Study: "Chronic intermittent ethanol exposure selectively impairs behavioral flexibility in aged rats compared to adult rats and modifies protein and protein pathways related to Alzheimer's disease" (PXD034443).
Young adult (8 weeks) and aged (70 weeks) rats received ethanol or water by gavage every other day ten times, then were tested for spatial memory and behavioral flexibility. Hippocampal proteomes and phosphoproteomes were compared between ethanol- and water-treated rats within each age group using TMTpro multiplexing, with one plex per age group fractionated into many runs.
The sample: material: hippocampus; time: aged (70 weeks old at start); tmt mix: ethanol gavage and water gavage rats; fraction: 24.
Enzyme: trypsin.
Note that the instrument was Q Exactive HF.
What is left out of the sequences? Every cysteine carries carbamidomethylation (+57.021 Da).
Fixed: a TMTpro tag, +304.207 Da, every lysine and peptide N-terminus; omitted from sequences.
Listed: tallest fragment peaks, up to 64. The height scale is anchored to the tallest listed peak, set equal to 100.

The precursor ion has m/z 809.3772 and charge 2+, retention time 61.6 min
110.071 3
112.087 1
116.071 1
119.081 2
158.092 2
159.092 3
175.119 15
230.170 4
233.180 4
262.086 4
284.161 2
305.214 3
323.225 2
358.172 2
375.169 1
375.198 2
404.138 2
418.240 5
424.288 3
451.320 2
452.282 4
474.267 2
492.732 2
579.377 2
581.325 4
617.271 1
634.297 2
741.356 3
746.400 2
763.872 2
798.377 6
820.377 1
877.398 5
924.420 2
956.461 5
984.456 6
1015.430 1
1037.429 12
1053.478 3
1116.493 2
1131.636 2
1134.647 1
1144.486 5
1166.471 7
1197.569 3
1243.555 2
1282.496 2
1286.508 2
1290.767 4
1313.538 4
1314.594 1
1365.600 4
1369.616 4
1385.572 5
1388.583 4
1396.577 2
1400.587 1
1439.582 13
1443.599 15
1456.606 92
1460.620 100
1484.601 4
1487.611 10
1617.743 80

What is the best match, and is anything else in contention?
FECGWCVAER
Probability correct: 0.99

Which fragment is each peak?
175.119 [y1 +R]; 375.198 [y3 +AE]; 474.267 [y4 +V]; 634.297 [y5 +C]; 820.377 [y6 +W]; 877.398 [y7 +G]; 1037.429 [y8 +C]; 1166.471 [y9 +E]; 452.282 [b1 +F]; 581.325 [b2 +E]; 741.356 [b3 +C]; 798.377 [b4 +G]; 984.456 [b5 +W]; 1144.486 [b6 +C]; 1243.555 [b7 +V]; 1314.594 [b8 +A]; 158.092 [y1-NH3]; 358.172 [y3-NH3]; 617.271 [y5-NH3]; 424.288 [a1]; 956.461 [a5]; 1116.493 [a6]; 1617.743 [parent]; 112.087 [imm R-NH3]; 159.092 [imm W]; 305.214 [tag ion]